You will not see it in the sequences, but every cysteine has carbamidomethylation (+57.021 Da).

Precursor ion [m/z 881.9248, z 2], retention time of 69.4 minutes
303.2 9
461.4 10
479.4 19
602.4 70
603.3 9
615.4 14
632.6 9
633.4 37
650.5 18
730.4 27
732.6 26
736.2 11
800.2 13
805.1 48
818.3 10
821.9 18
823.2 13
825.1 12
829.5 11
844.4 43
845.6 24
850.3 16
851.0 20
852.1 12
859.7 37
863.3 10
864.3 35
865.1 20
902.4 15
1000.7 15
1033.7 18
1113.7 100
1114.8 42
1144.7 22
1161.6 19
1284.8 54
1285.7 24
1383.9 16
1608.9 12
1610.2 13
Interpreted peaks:
y3 +AGR 303.2
y6 +P[Oxidation]GE 602.4
y8 +GA 730.4
y9 +N 844.4
y11 +GV 1000.7
y12 +P[Oxidation] 1113.7
y14 +GN 1284.8
y15 +V 1383.9
y18 +PGA 1608.9
y18++ 805.1
b6 479.4
b8 +GN 650.5
b12 1033.7
b14 +GA 1161.6
b6-H2O 461.4
b8-H2O 632.6
b8-NH3 633.4
b14-NH3 1144.7
y6 M+1 603.3
y9 M+1 845.6
y12 M+1 1114.8
y14 M+1 1285.7
Peptide: GPPGAVGNP[Oxidation]GVNGAP[Oxidation]GEAGR (prob. 40%)
Observed mass: 1761.835 Da

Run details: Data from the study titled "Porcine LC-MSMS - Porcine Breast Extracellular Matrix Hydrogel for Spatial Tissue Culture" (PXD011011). The biological material was derived from Sus scrofa domesticus. The sample: material: decellularized breast fatty tissue extracellular matrix. Peptides were produced with trypsin as the protease. The experiment used LTQ Orbitrap Elite as its mass spectrometer. The fragment scans are low resolution (about ±0.5 m/z).